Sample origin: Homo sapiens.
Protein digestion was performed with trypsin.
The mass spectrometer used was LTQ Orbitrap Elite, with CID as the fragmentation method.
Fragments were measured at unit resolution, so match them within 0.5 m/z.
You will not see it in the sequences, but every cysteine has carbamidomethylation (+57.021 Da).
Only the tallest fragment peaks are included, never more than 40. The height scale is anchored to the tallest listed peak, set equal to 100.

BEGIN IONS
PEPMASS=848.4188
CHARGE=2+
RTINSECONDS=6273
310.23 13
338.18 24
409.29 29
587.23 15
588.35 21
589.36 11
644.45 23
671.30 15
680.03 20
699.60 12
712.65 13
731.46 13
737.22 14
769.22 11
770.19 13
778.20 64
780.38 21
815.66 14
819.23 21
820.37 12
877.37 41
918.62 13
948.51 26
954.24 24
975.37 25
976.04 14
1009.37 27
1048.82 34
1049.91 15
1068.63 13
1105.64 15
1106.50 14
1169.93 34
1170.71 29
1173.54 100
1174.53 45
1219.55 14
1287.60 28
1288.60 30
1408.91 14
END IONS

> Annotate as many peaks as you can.
588.35 y4+, 877.37 y6+, 948.51 y7+, 1173.54 y9+, 587.23 y9++, 1287.60 y10+, 644.45 y10++, 680.03 y11++, 778.20 y13++, 338.18 b3+, 409.29 b4+, 731.46 b7-NH3+, 310.23 a3+, 1174.53 y9+ iso1

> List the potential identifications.
  (+27.99)-LPVANPQACENWLR, 90%

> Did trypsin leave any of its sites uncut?
No, none.

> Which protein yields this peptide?
Complement C1r subcomponent (C1R, P00736), residues 612 to 625.